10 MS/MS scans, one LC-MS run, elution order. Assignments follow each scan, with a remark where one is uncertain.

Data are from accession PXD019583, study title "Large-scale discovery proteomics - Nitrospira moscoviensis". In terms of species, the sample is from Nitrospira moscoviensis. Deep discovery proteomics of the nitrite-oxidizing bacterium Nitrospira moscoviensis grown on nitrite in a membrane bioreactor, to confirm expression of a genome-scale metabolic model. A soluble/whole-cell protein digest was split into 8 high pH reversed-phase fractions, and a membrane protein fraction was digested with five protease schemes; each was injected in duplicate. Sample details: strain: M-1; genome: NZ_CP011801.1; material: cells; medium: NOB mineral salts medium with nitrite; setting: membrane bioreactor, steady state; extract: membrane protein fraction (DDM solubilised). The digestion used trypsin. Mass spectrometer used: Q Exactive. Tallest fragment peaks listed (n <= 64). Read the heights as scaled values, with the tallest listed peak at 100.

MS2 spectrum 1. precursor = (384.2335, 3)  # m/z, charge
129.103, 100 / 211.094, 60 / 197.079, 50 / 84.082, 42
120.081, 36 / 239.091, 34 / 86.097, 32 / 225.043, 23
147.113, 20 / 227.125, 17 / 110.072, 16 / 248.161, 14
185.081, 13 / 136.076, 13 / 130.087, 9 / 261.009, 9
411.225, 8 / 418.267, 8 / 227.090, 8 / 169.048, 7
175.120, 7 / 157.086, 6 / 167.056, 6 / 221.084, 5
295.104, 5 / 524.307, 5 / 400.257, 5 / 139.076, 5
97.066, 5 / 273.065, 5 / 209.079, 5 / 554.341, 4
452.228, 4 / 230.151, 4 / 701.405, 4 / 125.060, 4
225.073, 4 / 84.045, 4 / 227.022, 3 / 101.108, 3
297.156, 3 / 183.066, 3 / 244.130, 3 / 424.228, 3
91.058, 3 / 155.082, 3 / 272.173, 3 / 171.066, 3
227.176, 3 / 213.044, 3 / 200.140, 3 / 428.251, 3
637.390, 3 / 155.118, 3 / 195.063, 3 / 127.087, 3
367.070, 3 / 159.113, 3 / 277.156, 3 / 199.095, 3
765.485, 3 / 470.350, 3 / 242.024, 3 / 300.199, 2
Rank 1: AKADKIIYTK (prob. 0.99)
Modifications: none
Backbone bonds with an ion: 7 of 9
Protein's organism: Nitrospira moscoviensis
Neutral mass: 1149.679 Da
Marked peaks: 84.082 immonium K-17; 86.097 immonium L/I; 101.108 immonium K; 127.087 b3-18^2+; 129.103 y1-18; 130.087 y1-17; 136.076 immonium Y; 147.113 y1; 200.140 b2; 230.151 y2-18; 248.161 y2; 411.225 y3; 524.307 y4; 637.390 y5; 765.485 y6

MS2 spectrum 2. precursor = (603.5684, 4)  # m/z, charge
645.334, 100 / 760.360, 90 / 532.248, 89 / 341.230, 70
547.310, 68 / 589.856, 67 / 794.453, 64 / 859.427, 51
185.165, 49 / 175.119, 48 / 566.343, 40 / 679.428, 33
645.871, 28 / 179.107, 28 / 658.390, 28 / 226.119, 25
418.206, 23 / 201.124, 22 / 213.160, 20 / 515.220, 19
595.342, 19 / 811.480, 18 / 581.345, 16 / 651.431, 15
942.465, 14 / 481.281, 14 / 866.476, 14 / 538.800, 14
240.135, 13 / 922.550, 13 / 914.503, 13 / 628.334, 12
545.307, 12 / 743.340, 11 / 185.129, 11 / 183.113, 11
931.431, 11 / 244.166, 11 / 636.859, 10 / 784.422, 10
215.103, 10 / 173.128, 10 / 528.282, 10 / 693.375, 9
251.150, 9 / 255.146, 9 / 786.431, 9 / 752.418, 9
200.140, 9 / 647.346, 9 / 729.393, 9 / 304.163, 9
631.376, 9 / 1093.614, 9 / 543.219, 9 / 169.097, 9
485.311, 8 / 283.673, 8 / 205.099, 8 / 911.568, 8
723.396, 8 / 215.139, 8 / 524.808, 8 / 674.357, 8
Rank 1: no confident match
Neutral mass: 2410.244 Da

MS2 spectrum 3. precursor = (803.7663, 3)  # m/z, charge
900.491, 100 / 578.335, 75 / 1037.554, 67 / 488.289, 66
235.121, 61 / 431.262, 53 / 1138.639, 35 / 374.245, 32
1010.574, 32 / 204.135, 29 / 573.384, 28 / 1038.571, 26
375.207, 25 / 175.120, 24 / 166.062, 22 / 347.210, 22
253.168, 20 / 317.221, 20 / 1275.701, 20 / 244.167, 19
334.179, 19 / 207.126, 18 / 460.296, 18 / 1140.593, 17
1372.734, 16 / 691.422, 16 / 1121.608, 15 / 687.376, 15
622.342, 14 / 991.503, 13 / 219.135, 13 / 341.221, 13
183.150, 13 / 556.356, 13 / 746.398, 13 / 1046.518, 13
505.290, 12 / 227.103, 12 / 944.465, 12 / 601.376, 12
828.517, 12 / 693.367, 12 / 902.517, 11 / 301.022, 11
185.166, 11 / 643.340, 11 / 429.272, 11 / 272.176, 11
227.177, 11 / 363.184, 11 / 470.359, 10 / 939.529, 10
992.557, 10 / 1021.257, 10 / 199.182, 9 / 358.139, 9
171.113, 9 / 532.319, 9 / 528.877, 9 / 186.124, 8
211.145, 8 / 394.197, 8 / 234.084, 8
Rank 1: LRVYVGPDHPHQAQRPEPISL (prob. 0.90)
Modifications: none
Backbone bonds with an ion: 9 of 20
Protein's organism: Nitrospira moscoviensis
Neutral mass: 2408.277 Da
Marked peaks: 219.135 y2; 253.168 b2-17; 429.272 y4; 532.319 b4; 746.398 y13-18^2+; 900.491 b8; 939.529 y8; 992.557 y9-18; 1010.574 y9; 1037.554 b9; 1121.608 y10-17; 1138.639 y10; 1275.701 y11; 1372.734 y12

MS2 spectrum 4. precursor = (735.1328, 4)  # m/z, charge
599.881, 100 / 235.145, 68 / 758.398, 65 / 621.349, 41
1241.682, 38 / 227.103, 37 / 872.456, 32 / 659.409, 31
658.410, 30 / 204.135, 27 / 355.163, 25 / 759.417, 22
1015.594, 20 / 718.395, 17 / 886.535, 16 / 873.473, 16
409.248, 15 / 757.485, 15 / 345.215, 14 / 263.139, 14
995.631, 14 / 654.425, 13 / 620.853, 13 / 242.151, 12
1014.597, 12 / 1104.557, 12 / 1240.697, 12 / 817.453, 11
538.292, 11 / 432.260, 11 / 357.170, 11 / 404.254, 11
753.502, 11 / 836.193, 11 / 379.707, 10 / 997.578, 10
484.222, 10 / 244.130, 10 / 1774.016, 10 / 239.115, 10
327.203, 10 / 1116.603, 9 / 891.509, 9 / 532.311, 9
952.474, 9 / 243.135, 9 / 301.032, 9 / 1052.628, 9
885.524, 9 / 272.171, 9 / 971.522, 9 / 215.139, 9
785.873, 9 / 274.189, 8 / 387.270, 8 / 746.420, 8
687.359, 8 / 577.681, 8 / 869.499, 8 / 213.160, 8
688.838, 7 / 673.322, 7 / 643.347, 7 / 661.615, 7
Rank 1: unassigned
Neutral mass: 2936.502 Da

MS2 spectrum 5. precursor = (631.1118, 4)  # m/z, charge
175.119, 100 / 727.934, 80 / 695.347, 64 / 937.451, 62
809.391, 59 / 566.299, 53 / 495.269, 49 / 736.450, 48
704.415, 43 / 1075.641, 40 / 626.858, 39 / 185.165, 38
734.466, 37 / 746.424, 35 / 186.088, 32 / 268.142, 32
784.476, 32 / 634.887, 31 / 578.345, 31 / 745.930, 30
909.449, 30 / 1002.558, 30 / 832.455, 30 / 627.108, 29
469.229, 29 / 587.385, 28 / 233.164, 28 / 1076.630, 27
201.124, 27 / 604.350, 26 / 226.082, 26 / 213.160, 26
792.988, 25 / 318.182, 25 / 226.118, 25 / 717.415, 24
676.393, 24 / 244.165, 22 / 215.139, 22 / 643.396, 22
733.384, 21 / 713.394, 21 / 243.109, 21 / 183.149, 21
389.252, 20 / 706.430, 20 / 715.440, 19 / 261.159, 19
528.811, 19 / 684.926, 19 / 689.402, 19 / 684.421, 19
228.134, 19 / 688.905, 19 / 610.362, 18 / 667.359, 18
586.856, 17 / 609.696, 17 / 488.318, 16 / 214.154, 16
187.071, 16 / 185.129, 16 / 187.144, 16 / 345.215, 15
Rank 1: [-17.0265]-QRVQAENQLSVLVGRRPFAITR (prob. 0.99)
Modifications: cyclisation to pyroglutamate on the N-terminus
Backbone bonds with an ion: 11 of 21
Protein's organism: Nitrospira moscoviensis
Neutral mass: 2520.418 Da
Marked peaks: 175.119 y1; 185.129 int AI; 185.165 int VL-28; 187.144 int IT-28; 201.124 int LS; 213.160 int VL; 215.139 int IT; 228.134 int VQ; 243.109 int NQ; 268.142 b2; 389.252 y3; 469.229 b8^2+; 495.269 b4; 528.811 y9-17^2+; 578.345 y10-17^2+; 586.856 y10^2+; 609.696 y16^3+; 626.858 precursor-17^4+; 627.108 precursor-17^4+ M+1; 634.887 y11-17^2+; 643.396 y11^2+; 676.393 y18^3+; 684.421 y12-17^2+; 684.926 y12-17^2+ M+1; 695.347 b6; 704.415 y6; 727.934 y13-17^2+; 736.450 y13^2+; 784.476 y14-17^2+; 792.988 y14^2+; 809.391 b7; 937.451 b8

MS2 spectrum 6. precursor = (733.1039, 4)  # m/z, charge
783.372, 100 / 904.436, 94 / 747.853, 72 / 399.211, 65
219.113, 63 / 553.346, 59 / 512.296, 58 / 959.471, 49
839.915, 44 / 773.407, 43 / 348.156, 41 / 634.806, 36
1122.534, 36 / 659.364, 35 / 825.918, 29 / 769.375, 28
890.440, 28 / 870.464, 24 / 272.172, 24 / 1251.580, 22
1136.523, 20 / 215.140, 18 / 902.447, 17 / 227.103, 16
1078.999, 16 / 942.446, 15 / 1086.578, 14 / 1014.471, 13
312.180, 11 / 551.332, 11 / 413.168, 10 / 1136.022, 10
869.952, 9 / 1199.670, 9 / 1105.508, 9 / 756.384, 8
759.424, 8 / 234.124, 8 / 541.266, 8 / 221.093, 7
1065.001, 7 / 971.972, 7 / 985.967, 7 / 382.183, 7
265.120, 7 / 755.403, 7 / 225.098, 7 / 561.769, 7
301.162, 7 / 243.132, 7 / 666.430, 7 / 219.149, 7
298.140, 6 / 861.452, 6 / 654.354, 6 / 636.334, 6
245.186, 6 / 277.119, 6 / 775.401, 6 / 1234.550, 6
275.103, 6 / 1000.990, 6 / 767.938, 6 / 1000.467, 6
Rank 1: SGRYENYRIEPEAIEYGENFISHR (prob. 0.99)
Modifications: none
Backbone bonds with an ion: 13 of 23
Neutral mass: 2928.386 Da
Marked peaks: 215.140 int IE-28; 221.093 int YG; 225.098 int SH; 227.103 int EP; 243.132 int IE; 298.140 int PEA; 301.162 b3; 312.180 y2; 382.183 y3-17; 399.211 y3; 512.296 y4; 561.769 y9^2+; 634.806 b10^2+; 659.364 y5; 747.853 b12^2+; 755.403 y6-18; 756.384 y6-17; 773.407 y6; 783.372 b13^2+; 839.915 b14^2+; 902.447 y7; 904.436 b15^2+; 942.446 y8-17; 959.471 y8; 985.967 b16^2+; 1014.471 b17^2+; 1078.999 b18^2+; 1105.508 y9-17; 1122.534 y9; 1136.022 b19^2+; 1136.523 b19^2+ M+1; 1234.550 y10-17; 1251.580 y10

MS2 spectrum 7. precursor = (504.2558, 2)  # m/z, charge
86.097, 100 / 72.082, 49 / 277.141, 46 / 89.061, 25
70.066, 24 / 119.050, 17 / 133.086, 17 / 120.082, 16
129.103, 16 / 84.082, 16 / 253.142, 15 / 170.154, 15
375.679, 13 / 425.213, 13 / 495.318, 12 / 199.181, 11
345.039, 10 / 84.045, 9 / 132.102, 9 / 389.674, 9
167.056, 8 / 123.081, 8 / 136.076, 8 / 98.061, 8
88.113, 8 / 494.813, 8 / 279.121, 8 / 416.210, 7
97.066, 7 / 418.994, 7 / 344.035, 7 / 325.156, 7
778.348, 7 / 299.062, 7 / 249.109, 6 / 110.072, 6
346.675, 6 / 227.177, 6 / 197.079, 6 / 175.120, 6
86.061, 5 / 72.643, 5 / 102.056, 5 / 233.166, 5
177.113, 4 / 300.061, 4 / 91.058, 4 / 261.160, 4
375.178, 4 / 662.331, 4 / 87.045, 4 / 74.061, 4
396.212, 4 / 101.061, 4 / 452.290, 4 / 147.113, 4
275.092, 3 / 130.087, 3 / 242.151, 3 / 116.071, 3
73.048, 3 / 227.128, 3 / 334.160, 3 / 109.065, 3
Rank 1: no confident match
Neutral mass: 1006.497 Da

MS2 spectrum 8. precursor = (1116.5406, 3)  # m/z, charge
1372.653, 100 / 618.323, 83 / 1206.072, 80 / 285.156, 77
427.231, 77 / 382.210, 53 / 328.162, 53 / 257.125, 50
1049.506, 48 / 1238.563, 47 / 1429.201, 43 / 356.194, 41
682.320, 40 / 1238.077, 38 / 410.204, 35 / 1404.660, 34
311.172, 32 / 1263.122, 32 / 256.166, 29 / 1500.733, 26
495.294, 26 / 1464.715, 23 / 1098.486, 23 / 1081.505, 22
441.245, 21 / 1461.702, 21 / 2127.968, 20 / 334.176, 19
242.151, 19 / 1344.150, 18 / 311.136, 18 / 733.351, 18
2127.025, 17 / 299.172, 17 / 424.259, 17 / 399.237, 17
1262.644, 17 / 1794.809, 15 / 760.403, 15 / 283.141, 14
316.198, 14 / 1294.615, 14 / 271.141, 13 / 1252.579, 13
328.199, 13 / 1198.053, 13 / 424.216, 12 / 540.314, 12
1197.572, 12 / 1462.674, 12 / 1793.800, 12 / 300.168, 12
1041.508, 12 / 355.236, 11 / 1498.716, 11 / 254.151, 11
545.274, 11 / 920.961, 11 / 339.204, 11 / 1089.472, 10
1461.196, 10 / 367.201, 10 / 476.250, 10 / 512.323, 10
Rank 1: VGQAAIGYIPTDQEWRFVNIYEDTATSM[+15.9949]R (prob. 0.90)
Modifications: oxidation on M28
Backbone bonds with an ion: 8 of 28
Neutral mass: 3346.600 Da
Marked peaks: 242.151 int AIG; 256.166 int AAI; 257.125 int GQA; 271.141 int QAA; 285.156 b3; 328.162 int GQAA; 328.199 a4; 334.176 int IGY; 356.194 b4; 399.237 a5; 410.204 b5-17; 427.231 b5; 512.323 a6; 540.314 b6; 618.323 y6-64; 682.320 y6; 733.351 y7-64; 760.403 b8; 1049.506 y17-64^2+; 1081.505 y17^2+; 1206.072 y20-64^2+; 1238.077 y20^2+; 1252.579 y11-64; 1294.615 y21^2+; 1372.653 y23-64^2+; 1404.660 y23^2+; 1429.201 y24-64^2+; 1461.196 y24^2+; 1461.702 b26-17^2+; 1498.716 y13-64

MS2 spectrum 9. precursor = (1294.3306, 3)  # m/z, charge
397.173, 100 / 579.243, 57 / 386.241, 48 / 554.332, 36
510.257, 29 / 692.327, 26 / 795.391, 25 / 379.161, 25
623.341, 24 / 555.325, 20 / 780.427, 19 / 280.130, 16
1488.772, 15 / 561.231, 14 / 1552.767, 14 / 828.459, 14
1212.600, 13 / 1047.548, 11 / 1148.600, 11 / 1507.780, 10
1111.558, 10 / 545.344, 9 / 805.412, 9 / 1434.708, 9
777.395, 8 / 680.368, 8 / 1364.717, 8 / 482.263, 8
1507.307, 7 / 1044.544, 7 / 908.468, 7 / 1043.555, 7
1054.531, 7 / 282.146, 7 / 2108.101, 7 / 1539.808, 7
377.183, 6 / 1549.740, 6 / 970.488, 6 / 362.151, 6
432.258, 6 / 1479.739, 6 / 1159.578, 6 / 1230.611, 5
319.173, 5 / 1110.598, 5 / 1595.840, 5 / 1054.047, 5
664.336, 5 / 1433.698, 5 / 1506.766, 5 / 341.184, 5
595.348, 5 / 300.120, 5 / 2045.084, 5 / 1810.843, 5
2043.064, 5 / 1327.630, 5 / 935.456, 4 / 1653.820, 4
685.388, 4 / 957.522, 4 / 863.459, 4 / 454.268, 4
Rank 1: [-17.0265]-QAPPSDLLGDLSGLQADLPKDLTPKDTPSM[+15.9949]PEPAPAAK (prob. 0.90)
Modifications: cyclisation to pyroglutamate on the N-terminus and oxidation on M30
Backbone bonds with an ion: 14 of 37
Protein's organism: Nitrospira moscoviensis
Neutral mass: 3879.970 Da
Marked peaks: 280.130 b3; 282.146 int PPS; 300.120 int PSD; 341.184 int PKD; 377.183 b4; 386.241 y4; 397.173 int PPSD; 454.268 int DLPK; 510.257 int PPSDL; 554.332 y6; 561.231 b6-18; 579.243 b6; 623.341 int PPSDLL; 664.336 a7; 692.327 b7; 780.427 y8; 805.412 b8; 863.459 y9-64; 1047.548 y11-64; 1054.047 y20^2+; 1111.558 y11; 1148.600 y12-64; 1212.600 y12; 1327.630 y13; 1488.772 y15-64; 1552.767 y15; 1653.820 y16

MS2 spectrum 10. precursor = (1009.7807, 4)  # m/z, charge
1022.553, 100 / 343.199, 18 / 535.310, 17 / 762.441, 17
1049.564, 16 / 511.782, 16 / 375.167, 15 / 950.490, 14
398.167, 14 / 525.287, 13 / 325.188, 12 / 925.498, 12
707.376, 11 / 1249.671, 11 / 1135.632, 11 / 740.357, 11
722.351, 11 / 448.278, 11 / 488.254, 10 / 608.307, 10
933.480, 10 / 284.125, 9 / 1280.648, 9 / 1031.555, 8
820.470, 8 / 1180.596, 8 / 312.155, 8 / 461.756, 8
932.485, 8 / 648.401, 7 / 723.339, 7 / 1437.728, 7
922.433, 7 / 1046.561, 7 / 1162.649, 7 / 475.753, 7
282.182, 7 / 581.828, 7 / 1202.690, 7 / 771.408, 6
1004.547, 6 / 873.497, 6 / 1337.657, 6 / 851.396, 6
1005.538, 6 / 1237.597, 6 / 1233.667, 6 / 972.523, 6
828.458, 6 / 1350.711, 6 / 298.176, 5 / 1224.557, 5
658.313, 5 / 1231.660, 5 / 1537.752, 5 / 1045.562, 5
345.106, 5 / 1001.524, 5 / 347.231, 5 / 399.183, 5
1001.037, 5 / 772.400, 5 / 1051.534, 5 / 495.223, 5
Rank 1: IAGTPADNPIVLSEVTVTATRYEEASTNLPYNLSTLSK (prob. 0.90)
Modifications: none
Backbone bonds with an ion: 15 of 37
Protein's organism: Nitrospira moscoviensis
Neutral mass: 4035.094 Da
Marked peaks: 284.125 int PAD; 325.188 b4-18; 343.199 b4; 347.231 y3; 375.167 int PYN; 398.167 int PADN; 448.278 y4; 488.254 int NLPY; 495.223 int PADNP; 511.782 y9^2+; 535.310 y5; 608.307 b7-18; 648.401 y6; 722.351 b8-18; 723.339 b8-17; 740.357 b8; 762.441 y7; 925.498 y8; 932.485 b10-18; 933.480 b10-17; 950.490 b10; 1004.547 y9-18; 1005.538 precursor-17^4+; 1022.553 y9; 1031.555 b11-18; 1045.562 b21-17^2+; 1049.564 b11; 1135.632 y10; 1162.649 b12; 1231.660 b13-18; 1249.671 b13; 1350.711 y12; 1437.728 y26^2+